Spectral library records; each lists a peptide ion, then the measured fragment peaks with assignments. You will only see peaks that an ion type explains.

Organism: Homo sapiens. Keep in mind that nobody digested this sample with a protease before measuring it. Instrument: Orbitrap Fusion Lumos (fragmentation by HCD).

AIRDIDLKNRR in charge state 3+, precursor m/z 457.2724
(112.087 2.5) [Imm-R-NH3],
(157.108 1.7) [y1-H2O+],
(157.134 9.8) [a2+],
(175.119 12.6) [y1+],
(185.128 1.5) [b2+],
(278.669 1.9) [y4-NH3++],
(287.183 3.7) [y4++],
(335.211 14.4) [y5-NH3++],
(341.230 2.3) [b3+],
(343.724 100.0) [y5++],
(428.235 7.7) [y3-NH3+],
(439.230 1.6) [b4-NH3+],
(445.264 4.0) [y3+],
(449.269 2.2) [y7-NH3++],
(451.269 6.7) [prec-H2O+++],
(451.598 23.0) [prec-NH3+++],
(506.785 2.3) [y8-NH3++],
(515.294 8.8) [y8++],
(556.334 5.3) [y4-NH3+],
(569.341 2.0) [b5+],
(573.356 1.7) [y4+],
(584.831 12.3) [y9-NH3++],
(598.349 6.6) [b10++],
(641.374 6.7) [y10-NH3++],
(684.367 78.6) [b6+],
(797.452 4.0) [b7+]
ID confidence: 0.99